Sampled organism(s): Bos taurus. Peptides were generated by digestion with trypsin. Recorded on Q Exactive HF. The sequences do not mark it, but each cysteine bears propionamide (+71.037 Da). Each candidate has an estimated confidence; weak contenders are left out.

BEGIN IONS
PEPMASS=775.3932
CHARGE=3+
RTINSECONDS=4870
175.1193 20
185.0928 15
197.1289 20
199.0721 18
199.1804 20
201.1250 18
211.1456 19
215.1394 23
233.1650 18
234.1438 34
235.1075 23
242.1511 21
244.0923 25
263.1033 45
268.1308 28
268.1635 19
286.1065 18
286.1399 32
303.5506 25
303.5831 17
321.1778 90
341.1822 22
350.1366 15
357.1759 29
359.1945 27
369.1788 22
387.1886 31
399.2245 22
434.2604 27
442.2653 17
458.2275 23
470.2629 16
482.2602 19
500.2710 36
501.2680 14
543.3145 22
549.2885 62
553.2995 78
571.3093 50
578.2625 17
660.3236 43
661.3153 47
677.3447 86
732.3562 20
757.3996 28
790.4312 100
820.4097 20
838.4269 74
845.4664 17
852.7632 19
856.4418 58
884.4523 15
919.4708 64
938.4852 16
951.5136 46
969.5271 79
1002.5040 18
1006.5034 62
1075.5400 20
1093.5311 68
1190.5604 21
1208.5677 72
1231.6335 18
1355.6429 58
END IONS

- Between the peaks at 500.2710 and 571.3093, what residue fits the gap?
  The spacing comes out at 71.0383. That corresponds to alanine (A), residue mass 71.0371.

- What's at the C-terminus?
  Lysine (K)

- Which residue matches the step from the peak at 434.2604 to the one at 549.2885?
  Spacing 115.0281 -> aspartate (D), residue mass 115.0269.

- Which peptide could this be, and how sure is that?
  TN[+0.9840]GIIAPSTIFDSSELQDLSSK, probability 85%

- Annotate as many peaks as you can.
  234.1438 → y2
321.1778 → y3
434.2604 → y4
549.2885 → y5
677.3447 → y6
790.4312 → y7
919.4708 → y8
1006.5034 → y9
1093.5311 → y10
1208.5677 → y11
1355.6429 → y12
387.1886 → b4
500.2710 → b5
571.3093 → b6
856.4418 → b9
969.5271 → b10
1231.6335 → b12
660.3236 → y6-NH3
1075.5400 → y10-H2O
1190.5604 → y11-H2O
199.0721 → b2-H2O
369.1788 → b4-H2O
482.2602 → b5-H2O
553.2995 → b6-H2O
838.4269 → b9-H2O
951.5136 → b10-H2O
359.1945 → a4
543.3145 → a6
185.0928 → internal PS
197.1289 → internal TI-H2O
201.1250 → internal LS
215.1394 → internal TI
235.1075 → internal FD-CO
242.1511 → internal LQ
244.0923 → internal QD
263.1033 → internal FD
286.1399 → internal N[+0.9840]GI
350.1366 → internal FDS
357.1759 → internal LQD
399.2245 → internal N[+0.9840]GII
458.2275 → internal SELQ
470.2629 → internal LQDL
661.3153 → internal PSTIFD